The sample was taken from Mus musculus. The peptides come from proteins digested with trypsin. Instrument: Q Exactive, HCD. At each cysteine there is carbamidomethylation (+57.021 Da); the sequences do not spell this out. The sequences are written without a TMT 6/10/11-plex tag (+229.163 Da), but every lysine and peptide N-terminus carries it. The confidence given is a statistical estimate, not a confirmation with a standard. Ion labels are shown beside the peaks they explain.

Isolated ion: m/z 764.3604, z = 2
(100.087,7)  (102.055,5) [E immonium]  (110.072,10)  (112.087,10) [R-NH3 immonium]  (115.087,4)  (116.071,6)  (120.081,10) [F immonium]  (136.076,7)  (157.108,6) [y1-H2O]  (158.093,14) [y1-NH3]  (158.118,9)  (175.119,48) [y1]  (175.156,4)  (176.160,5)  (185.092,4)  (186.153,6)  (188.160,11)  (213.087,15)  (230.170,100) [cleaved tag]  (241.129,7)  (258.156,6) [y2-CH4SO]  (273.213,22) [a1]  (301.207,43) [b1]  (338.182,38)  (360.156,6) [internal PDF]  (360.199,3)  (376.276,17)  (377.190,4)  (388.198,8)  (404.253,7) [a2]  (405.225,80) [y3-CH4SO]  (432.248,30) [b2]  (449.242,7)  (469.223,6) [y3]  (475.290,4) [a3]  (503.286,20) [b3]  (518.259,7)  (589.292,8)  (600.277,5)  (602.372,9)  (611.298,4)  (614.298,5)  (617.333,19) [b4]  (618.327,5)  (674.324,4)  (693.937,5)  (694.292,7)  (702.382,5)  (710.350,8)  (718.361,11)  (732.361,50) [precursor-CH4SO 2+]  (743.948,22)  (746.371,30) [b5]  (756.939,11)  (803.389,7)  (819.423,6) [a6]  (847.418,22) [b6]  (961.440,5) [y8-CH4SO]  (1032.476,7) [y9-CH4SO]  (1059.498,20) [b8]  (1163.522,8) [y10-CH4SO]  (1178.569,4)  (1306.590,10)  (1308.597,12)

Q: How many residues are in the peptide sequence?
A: 11 residues long.

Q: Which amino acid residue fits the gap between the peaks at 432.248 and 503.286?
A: The two peaks differ by 71.038; this matches alanine (A), residue mass 71.037.

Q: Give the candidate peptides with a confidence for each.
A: AMANETPDFM(+15.99)R
Chance of being right: 99%